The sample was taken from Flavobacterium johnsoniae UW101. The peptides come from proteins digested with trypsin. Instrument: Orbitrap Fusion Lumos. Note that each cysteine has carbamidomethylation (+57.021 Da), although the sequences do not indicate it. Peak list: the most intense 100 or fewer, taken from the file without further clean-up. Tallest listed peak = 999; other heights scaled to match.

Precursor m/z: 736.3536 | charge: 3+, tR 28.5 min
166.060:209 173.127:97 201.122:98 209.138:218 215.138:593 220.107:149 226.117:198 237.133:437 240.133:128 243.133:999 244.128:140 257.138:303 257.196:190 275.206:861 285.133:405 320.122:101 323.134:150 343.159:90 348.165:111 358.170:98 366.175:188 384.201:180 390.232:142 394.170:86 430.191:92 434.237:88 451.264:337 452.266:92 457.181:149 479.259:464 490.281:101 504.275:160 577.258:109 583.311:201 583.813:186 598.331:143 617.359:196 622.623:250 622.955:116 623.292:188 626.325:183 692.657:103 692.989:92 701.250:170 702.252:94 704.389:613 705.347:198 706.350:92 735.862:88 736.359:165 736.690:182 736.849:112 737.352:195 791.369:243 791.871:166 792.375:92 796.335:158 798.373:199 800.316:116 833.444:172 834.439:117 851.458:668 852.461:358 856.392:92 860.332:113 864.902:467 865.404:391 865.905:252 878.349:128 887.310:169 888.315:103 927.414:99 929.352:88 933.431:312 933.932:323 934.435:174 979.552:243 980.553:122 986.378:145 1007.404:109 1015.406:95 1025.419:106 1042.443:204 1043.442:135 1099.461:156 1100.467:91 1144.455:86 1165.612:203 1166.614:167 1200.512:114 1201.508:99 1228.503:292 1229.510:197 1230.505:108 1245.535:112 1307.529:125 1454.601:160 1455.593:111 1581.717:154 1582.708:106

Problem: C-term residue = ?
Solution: Lysine, K.

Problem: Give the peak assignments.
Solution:
275.206 → y2 +KK
390.232 → y3 +D
504.275 → y4 +N
617.359 → y5 +L
704.389 → y6 +S
851.458 → y7 +F
979.552 → y8 +K
490.281 → y8++
1165.612 → y10 +GE
583.311 → y10++
705.347 → y12++ +EN[+0.9840]
1581.717 → y14 +GD
791.369 → y14++
864.902 → y15++ +F
933.431 → y16++ +H
622.623 → y16+++
243.133 → b2 +IE
479.259 → b4 +VH
240.133 → b4++
626.325 → b5 +F
798.373 → b7 +GD
927.414 → b8 +E
1042.443 → b9 +N[+0.9840]
1099.461 → b10 +G
1228.503 → b11 +E
257.196 → y2-H2O
244.128 → y4-NH3++
833.444 → y7-H2O
856.392 → y15-NH3++
1025.419 → b9-NH3
215.138 → a2
451.264 → a4
598.331 → a5
1200.512 → a11
736.359 → precursor+++
173.127 → int SL-CO
201.122 → int SL
209.138 → int VH-CO
237.133 → int VH
257.138 → int HF-CO
285.133 → int HF
320.122 → int FGD
343.159 → int LND
348.165 → int EVH-H2O
358.170 → int NDK
366.175 → int EVH
384.201 → int VHF
430.191 → int N[+0.9840]GEK
457.181 → int HFGD
452.266 → a4 iso1
583.813 → y10++ iso1
622.955 → y16+++ iso1
623.292 → y16+++ iso2
736.690 → precursor+++ iso1
791.871 → y14++ iso1
792.375 → y14++ iso2
852.461 → y7 iso1
865.404 → y15++ iso1
865.905 → y15++ iso2
933.932 → y16++ iso1
934.435 → y16++ iso2
980.553 → y8 iso1
1043.442 → b9 iso1
1100.467 → b10 iso1
1166.614 → y10 iso1
1201.508 → a11 iso1
1229.510 → b11 iso1
1230.505 → b11 iso2
1582.708 → y14 iso1

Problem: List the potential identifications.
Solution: IEVHFGDEN[+0.9840]GEKFSLNDKK 99%